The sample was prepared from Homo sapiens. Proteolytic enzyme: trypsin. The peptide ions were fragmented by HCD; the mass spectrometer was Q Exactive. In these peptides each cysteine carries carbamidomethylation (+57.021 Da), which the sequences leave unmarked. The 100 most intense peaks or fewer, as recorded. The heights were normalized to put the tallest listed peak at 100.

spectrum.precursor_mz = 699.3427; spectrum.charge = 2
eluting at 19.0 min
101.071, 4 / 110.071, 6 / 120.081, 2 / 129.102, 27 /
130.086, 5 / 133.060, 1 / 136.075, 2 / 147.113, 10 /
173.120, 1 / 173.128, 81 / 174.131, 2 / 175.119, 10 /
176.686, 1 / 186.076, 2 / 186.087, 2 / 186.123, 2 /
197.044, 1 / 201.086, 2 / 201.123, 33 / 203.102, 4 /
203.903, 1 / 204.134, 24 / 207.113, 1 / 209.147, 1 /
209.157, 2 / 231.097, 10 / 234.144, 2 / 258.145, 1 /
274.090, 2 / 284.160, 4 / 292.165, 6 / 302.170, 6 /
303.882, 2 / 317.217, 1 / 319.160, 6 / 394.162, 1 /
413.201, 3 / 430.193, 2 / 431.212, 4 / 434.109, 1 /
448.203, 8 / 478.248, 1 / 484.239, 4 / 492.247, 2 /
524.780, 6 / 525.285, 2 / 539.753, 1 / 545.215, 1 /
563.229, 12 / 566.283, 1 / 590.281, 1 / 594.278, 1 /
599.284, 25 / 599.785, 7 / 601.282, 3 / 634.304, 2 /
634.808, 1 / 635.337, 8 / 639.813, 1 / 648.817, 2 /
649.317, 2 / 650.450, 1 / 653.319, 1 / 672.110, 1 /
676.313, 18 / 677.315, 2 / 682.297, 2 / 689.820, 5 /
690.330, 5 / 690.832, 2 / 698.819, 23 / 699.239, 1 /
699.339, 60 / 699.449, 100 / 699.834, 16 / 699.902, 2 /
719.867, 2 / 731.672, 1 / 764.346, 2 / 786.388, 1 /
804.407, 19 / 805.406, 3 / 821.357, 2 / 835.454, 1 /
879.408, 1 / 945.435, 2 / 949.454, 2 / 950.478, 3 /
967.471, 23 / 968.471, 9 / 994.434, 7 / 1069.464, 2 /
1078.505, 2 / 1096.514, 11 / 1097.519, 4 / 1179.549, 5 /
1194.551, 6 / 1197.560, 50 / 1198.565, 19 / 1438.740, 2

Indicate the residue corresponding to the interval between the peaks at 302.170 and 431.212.
The spacing of 129.042 matches glutamate (E), whose residue mass is 129.043.

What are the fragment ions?
129.10: y_1-H2O, 130.09: y_1-NH3, 136.08: immonium Y, 147.11: y_1, 173.13: a_2, 174.13: a_2 M+1, 186.12: y_2-H2O, 201.12: b_2, 203.10: int(TE-CO), 204.13: y_2, 231.10: int(TE), 284.16: b_3-H2O, 292.17: int(YK), 302.17: b_3, 319.16: y_3, 394.16: int(TEY), 413.20: b_4-H2O, 430.19: y_4-H2O, 431.21: b_4, 448.20: y_4, 484.24: y_8++, 539.75: y_9-H2O++, 545.22: y_5-H2O, 563.23: y_5, 566.28: a_5, 590.28: y_10-H2O++, 594.28: b_5, 599.28: y_10++, 599.79: y_10++ M+1, 639.81: y_11-H2O++, 648.82: y_11++, 649.32: y_11++ M+1, 676.31: y_6, 677.32: y_6 M+1, 690.33: precursor-H2O++, 690.83: precursor-H2O++ M+1, 699.34: precursor++, 699.83: precursor++ M+1, 804.41: y_7, 805.41: y_7 M+1, 835.45: b_7, 949.45: y_8-H2O, 950.48: b_8, 967.47: y_8, 968.47: y_8 M+1, 1078.51: y_9-H2O, 1096.51: y_9, 1097.52: y_9 M+1, 1179.55: y_10-H2O, 1194.55: b_10, 1197.56: y_10, 1198.57: y_10 M+1

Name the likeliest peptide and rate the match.
#1 TVTEYKIDEDGK, probability 99%

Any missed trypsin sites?
Yes, 1; the enzyme did not cut after K6.

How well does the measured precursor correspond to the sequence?
Theory gives m/z 699.3434; the error is then -1.0 ppm.

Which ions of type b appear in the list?
b2, b3, b4, b5, b7, b8 and b10.